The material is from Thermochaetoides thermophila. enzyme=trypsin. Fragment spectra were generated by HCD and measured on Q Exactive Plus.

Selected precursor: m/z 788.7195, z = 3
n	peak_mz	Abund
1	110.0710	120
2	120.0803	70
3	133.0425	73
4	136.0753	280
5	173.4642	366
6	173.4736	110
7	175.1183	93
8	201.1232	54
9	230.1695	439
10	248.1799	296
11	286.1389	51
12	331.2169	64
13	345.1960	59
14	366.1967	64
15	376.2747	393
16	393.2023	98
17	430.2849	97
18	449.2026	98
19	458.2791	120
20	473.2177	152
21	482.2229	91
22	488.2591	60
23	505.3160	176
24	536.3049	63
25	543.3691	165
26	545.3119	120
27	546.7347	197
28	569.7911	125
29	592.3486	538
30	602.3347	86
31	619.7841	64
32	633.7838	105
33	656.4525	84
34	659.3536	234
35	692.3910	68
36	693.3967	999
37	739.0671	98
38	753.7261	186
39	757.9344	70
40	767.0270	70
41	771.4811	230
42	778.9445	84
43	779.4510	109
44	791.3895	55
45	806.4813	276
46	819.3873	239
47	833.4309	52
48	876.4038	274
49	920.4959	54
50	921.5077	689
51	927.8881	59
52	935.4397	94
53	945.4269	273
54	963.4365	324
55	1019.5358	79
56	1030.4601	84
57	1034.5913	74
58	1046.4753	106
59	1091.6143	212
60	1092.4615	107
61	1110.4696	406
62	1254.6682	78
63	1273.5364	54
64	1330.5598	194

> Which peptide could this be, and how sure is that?
#1 (+229.16)-DISGGC(+57.02)GSM(+15.99)YGIDITSEK(+229.16) | 99%

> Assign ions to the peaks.
- y(4), 693.3967
- y(6), 921.5077
- y(3), 592.3486
- cleaved tag, 230.1695
- b(9), 1110.4696
- y(1), 376.2747
- b(8), 963.4365
- imm(Y), 136.0753
- y(5), 806.4813
- b(7), 876.4038
- b(8)-H2O, 945.4269
- b(6), 819.3873
- b(5), 659.3536
- y(8), 1091.6143
- b(11), 1330.5598
- y(2), 505.3160
- b(2), 458.2791
- b(3), 545.3119
- b(9)-H2O, 1092.4615
- b(9)-CH4SO, 1046.4753
- int. YGID, 449.2026
- a(2), 430.2849
- a(8), 935.4397
- b(4), 602.3347
- y(9), 1254.6682
- y(7), 1034.5913
- imm(C(cam)), 133.0425
- b(1), 345.1960
- a(6), 791.3895
- b(10), 1273.5364
- int. IS, 201.1232
- int. GID, 286.1389